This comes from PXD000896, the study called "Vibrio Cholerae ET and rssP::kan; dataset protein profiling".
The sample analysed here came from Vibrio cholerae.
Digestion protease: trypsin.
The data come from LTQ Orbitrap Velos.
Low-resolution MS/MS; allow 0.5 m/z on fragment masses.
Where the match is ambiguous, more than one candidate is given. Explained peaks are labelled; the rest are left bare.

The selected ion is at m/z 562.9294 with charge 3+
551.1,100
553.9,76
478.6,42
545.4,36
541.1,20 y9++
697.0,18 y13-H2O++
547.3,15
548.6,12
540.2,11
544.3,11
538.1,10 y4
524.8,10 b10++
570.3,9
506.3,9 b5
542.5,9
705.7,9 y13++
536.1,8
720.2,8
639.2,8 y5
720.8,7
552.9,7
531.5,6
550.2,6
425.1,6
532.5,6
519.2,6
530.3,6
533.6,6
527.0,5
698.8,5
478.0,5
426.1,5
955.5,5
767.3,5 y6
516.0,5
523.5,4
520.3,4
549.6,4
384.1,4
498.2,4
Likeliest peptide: YLTGATNAQQTSM(ox)ER [high]
Modifications: oxidation on M13
Elemental formula: C68H111N21O27S
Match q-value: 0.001
Taxon: Vibrio cholerae
Precursor neutral mass: 1685.766 Da